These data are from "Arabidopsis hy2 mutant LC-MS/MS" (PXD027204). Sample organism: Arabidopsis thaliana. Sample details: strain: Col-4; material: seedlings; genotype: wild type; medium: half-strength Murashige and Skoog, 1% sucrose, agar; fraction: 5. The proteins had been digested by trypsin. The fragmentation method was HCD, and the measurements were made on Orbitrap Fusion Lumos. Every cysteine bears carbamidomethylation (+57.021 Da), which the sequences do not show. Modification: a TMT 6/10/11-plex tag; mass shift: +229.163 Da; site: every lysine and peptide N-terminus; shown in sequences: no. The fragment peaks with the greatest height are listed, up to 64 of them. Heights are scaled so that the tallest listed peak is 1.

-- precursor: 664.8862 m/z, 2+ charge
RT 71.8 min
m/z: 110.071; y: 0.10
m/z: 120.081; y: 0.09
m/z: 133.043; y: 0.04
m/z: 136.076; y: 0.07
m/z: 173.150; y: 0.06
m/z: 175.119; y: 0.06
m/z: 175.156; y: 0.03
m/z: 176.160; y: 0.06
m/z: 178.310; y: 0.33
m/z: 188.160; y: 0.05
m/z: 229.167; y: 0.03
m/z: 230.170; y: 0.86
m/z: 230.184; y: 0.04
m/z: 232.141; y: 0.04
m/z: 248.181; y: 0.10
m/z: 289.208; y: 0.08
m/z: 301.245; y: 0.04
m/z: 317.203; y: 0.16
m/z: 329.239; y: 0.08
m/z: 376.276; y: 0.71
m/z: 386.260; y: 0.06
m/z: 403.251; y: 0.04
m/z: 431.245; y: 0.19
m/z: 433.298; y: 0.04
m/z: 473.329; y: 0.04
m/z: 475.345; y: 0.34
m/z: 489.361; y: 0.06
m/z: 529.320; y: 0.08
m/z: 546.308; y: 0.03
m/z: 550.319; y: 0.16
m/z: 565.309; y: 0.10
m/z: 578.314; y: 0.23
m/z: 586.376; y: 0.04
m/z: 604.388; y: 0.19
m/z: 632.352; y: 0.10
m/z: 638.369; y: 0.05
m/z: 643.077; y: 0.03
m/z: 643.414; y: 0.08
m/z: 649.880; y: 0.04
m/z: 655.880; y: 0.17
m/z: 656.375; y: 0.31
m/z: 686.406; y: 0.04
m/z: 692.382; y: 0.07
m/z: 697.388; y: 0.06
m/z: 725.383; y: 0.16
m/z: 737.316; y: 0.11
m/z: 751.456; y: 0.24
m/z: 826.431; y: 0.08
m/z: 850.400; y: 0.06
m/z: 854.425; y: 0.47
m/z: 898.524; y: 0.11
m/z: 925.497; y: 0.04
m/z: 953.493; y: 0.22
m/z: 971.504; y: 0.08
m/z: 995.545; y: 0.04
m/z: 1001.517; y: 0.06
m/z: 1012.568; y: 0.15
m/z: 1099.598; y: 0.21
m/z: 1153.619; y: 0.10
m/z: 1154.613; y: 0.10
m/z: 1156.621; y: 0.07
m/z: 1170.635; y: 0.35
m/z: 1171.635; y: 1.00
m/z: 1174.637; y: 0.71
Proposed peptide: SNFFEVK
P(correct): 0.99
Elemental formula: C57[13C]8H99N11[15N]2O16
Theoretical neutral mass: 1327.7542 Da
Precursor mass error: +2.8 ppm
Precursor neutral mass: 1327.758 Da
Interpreted peaks: 120.081 is immonium F, 230.170 is whole tag, 289.208 is a1, 317.203 is b1, 376.276 is y1, 403.251 is a2, 431.245 is b2, 475.345 is y2, 550.319 is a3, 578.314 is b3, 586.376 is y3-H2O, 604.388 is y3, 655.880 is prec-H2O^2+, 656.375 is prec-NH3^2+, 697.388 is a4, 725.383 is b4, 751.456 is y4, 826.431 is a5, 854.425 is b5, 898.524 is y5, 925.497 is a6, 953.493 is b6, 995.545 is y6-NH3, 1012.568 is y6